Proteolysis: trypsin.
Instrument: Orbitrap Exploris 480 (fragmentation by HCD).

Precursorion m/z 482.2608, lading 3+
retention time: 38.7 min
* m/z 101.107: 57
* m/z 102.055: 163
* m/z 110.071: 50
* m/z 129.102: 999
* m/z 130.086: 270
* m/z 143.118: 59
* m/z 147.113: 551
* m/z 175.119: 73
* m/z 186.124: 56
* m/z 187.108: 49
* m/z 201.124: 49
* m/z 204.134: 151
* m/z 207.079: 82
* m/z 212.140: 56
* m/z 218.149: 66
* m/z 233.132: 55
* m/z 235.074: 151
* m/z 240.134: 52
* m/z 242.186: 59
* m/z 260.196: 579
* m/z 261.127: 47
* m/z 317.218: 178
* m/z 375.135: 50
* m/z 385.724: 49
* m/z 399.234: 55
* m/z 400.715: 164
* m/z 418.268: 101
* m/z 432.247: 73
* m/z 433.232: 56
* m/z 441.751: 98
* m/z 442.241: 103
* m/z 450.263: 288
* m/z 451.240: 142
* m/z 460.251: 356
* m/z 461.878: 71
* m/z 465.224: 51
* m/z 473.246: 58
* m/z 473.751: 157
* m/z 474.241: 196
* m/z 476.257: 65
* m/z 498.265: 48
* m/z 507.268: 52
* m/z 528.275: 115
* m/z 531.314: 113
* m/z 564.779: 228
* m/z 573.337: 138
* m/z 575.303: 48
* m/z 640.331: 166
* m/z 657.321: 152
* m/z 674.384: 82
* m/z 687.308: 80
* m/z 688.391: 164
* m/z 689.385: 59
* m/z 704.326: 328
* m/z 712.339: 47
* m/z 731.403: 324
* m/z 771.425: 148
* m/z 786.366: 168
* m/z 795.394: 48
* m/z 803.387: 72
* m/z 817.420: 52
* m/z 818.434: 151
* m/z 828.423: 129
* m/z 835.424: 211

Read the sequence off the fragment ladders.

The precursor is at m/z 482.2608, its charge is 3+, and its neutral mass is 1443.761 Da.

We read the y series from the C-terminus, starting from water plus a proton (19.018):
y1 147.113: +128.095 = K
y2 204.134: +57.021 = G
y3 317.218: +113.084 = L/I
y4 432.247: +115.029 = D
y5 531.314: +99.067 = V
End of the y ladder to MH+: 913.45 = residues not identified by this step

b ions in order from the N-terminus, measured from a proton (1.007):
b 399.234: +398.227 = residues not identified by this step
b 528.275: +129.041 = E
b 657.321: +129.046 = E
b 786.366: +129.045 = E

From b 786.366, y 531.314 and the neutral mass: 128.10 = K

Result: (398.227 Da)EEEKVDLGK, incomplete where a mass is shown. Each L may be isoleucine.

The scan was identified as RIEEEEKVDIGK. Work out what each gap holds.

RIE accounts for the 398.227 gap (calc. 398.228).
Total: 1443.757 Da calculated, 1443.761 Da from the precursor.

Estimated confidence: very high, 99%
Peaks accounted for:
* 101.107 = imm K
* 102.055 = imm E
* 129.102 = y(1)-H2O
* 130.086 = y(1)-NH3
* 147.113 = y(1)
* 186.124 = y(2)-H2O
* 187.108 = y(2)-NH3
* 204.134 = y(2)
* 317.218 = y(3)
* 385.724 = y(7)-H2O^2
* 399.234 = b(3)
* 432.247 = y(4)
* 476.257 = parent-H2O^3
* 498.265 = b(8)-H2O^2
* 507.268 = b(8)^2
* 528.275 = b(4)
* 531.314 = y(5)
* 564.779 = b(9)^2
* 657.321 = b(5)
* 771.425 = y(7)-NH3
* 786.366 = b(6)
Probably mixed in: M[+15.9949]SGTIGVER/2 at m/z 483.24, with y(1) 175.119, b(2) 235.074, y(4) 460.251, y(5) 573.337, y(6) 674.384, y(7) 731.403, y(8) 818.434